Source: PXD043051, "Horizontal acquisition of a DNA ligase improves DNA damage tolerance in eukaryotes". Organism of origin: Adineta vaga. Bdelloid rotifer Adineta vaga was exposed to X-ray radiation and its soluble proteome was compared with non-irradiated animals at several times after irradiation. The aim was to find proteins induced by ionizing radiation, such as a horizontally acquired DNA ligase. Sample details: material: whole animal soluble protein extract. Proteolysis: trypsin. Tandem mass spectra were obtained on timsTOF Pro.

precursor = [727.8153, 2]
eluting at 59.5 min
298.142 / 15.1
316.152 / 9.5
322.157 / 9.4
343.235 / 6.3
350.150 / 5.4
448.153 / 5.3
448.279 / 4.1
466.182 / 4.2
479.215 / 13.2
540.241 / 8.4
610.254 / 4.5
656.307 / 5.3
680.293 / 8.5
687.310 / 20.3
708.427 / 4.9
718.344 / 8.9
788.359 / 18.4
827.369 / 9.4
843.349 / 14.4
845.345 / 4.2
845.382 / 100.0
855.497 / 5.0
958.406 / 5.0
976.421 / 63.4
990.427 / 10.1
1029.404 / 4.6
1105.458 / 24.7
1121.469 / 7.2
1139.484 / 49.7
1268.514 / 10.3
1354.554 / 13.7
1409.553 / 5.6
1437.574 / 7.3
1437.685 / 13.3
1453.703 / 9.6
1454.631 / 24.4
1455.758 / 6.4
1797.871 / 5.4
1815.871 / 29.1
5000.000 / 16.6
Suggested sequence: DSIYMGTFYDSR
Estimated probability: 99%
Formula: C64H91N15O22S
Calculated mass: 1453.6184 Da
Error: -1.6 ppm
Explained intensity: 59%
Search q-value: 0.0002
Annotated peaks: b(3)-H2O (298.142), b(3) (316.152), b(4) (479.215), y(4) (540.241), b(5) (610.254), y(5) (687.310), y(6) (788.359), y(7)-H2O (827.369), y(7) (845.382), y(8)-H2O (958.406), y(8) (976.421), y(9)-H2O (1121.469), y(9) (1139.484), precursor (1454.631)